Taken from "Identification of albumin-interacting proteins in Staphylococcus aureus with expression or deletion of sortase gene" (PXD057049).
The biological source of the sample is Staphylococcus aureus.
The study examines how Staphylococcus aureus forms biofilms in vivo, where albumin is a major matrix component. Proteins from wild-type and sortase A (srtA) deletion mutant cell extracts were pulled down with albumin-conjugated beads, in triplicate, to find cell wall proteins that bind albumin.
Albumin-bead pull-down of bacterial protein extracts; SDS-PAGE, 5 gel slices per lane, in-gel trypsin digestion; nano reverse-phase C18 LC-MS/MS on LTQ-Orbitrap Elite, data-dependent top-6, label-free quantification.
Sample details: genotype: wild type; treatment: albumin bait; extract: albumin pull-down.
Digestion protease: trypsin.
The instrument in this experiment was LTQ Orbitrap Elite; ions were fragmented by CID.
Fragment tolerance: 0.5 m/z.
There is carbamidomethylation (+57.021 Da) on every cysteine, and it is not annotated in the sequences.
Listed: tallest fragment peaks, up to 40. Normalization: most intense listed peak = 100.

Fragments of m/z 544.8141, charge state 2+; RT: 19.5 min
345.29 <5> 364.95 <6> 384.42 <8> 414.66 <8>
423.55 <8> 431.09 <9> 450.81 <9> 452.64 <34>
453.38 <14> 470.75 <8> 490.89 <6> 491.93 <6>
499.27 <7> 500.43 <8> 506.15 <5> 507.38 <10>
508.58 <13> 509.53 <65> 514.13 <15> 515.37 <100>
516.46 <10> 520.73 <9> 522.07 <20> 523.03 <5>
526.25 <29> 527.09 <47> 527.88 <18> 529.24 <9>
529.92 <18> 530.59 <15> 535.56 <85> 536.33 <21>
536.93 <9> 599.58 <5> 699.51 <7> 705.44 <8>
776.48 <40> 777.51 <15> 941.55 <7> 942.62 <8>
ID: EKSLELLEK (uncertain) / GVRIQPYQK (outside chance)
Precursor neutral mass: 1087.614 Da
What each peak is (first sequence): 345.29 (b3) | 535.56 (parent-18^2) | 941.55 (y8-18) | 942.62 (b8 or y8-17)